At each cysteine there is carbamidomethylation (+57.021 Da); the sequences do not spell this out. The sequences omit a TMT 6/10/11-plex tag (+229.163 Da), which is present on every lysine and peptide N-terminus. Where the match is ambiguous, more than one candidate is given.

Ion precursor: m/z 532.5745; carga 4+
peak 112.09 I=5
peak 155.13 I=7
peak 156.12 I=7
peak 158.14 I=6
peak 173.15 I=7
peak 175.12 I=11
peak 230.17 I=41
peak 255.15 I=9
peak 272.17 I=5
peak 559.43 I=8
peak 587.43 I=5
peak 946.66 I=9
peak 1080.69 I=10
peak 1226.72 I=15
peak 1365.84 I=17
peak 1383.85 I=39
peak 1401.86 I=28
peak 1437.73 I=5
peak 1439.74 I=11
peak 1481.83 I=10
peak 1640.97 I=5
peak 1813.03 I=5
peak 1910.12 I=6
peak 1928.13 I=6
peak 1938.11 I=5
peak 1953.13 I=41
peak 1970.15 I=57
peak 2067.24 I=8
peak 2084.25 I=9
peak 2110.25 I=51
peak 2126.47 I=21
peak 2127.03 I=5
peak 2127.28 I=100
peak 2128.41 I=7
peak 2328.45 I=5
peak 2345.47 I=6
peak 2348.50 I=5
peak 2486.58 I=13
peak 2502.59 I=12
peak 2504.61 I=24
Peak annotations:
* 112.09 = imm. R-NH3
* 175.12 = y1
* 230.17 = whole tag
* 255.15 = y2-NH3
* 272.17 = y2
* 1640.97 = y10
* 1953.13 = b11
* 2127.28 = parent
Possible sequences:
1. TRPKEGWQKGPR - strong
Modifications: only the fixed ones; Formula: C87[13C]12H162N25[15N]3O23; Precursor error: +0.4 ppm; Matched intensity: 34%; Bond coverage: 3 of 11; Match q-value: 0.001; Neutral mass: 2126.269 Da

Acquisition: Species sampled: Homo sapiens. Recorded for this sample: strain: iPSC line with NKX2-1 GFP and SFTPC tdTomato reporters; material: iPSC-derived alveolar epithelial type 2 cells; genotype: doxycycline-inducible KRAS G12D in AAVS1; extract: phosphopeptide enrichment; tmt mix: doxycycline vs vehicle. Proteins were proteolysed with trypsin. The instrument was Q Exactive HF-X. Fragment m/z values are singly charged equivalents where a charge could be assigned, and as recorded otherwise.